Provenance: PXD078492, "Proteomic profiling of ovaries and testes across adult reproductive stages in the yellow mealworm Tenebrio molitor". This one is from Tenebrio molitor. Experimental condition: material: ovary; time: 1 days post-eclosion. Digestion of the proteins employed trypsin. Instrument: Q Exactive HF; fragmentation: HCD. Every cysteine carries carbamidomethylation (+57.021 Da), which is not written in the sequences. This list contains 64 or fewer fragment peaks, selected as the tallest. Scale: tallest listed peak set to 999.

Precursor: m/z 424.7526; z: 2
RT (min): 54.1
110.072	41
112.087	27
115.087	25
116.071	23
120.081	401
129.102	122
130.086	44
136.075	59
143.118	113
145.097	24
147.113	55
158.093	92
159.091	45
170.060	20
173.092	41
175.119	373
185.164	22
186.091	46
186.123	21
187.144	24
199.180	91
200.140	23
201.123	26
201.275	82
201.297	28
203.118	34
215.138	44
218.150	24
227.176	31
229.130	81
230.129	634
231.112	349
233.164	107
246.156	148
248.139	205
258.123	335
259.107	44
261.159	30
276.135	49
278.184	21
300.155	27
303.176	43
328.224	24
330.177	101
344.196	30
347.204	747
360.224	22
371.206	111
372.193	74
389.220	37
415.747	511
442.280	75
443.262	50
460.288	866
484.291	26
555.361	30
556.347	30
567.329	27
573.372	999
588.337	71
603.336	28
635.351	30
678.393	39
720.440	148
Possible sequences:
1. QFLLTAR 99%
Molecular formula: C39H65N11O10; Precursor mass error: -1.1 ppm; Intensity explained: 74%; Bond coverage: 6 of 6; Measured neutral mass: 847.491 Da; Stretches of unproven order: none
Peak identities: 112.087 imm(R-NH3), 120.081 imm(F), 145.097 int. TA-CO, 158.093 y1-NH3, 173.092 int. TA, 175.119 y1, 187.144 int. LT-CO, 199.180 int. LL-CO, 215.138 int. LT, 227.176 int. LL, 229.130 y2-NH3, 233.164 int. FL-CO, 246.156 y2, 248.139 a2, 258.123 b2-H2O, 259.107 b2-NH3, 261.159 int. FL, 276.135 b2, 278.184 y5-H2O²⁺, 328.224 int. LLT, 330.177 y3-NH3, 347.204 y3, 371.206 b3-H2O, 372.193 b3-NH3, 389.220 b3, 415.747 parent-H2O²⁺, 442.280 y4-H2O, 443.262 y4-NH3, 460.288 y4, 484.291 b4-H2O, 555.361 y5-H2O, 556.347 y5-NH3, 573.372 y5, 720.440 y6